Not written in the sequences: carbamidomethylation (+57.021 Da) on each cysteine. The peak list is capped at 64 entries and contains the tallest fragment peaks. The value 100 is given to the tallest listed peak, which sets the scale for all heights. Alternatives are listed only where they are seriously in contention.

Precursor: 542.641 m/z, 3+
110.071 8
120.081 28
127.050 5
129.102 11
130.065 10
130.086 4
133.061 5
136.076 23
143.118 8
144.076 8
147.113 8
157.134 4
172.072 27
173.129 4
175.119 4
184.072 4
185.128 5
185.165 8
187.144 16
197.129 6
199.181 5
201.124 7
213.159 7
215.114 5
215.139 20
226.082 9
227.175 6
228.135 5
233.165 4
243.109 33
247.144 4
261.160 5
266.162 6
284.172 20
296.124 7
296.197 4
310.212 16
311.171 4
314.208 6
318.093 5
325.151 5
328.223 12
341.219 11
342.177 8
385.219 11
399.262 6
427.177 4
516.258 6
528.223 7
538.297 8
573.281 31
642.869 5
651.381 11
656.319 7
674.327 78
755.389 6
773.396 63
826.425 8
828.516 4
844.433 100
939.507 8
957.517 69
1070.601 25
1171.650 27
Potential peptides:
#1 NGAVLTLLAVTGMTHK, probability 0.99
Modifications: none | Calculated monoisotopic mass: 1624.8971 Da | Matched intensity: 86% | Bond coverage: 14 of 15 | Precursor neutral mass: 1624.901 Da | Specificity: one end was not made by the enzyme | Order taken from the database: N1-G2
Peak assignments:
Imm-H: 110.071
y1-H2O: 129.102
y1-NH3: 130.086
a2: 144.076
y1: 147.113
internal LA-CO: 157.134
b2: 172.072
internal VT-CO: 173.129
internal LA: 185.128
internal VL-CO: 185.165
internal LT-CO: 187.144
internal LT-H2O: 197.129
internal LL-CO: 199.181
internal VT: 201.124
internal VL: 213.159
a3: 215.114
internal LT: 215.139
b3-NH3: 226.082
internal LL: 227.175
internal GAV: 228.135
b3: 243.109
y2-H2O: 266.162
y2: 284.172
internal VLT-H2O: 296.197
internal LTL-H2O: 310.212
internal VLT: 314.208
b4-NH3: 325.151
internal LTL: 328.223
internal GAVL: 341.219
b4: 342.177
y3: 385.219
internal TLLA: 399.262
internal GMTH: 427.177
y4: 516.258
b6-H2O: 538.297
y5: 573.281
y12++: 642.869
b7-H2O: 651.381
y6-H2O: 656.319
y6: 674.327
y7-H2O: 755.389
y7: 773.396
y8-H2O: 826.425
y8: 844.433
y9-H2O: 939.507
y9: 957.517
y10: 1070.601
y11: 1171.650

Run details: For digestion, trypsin was used. Acquired on Orbitrap Exploris 480.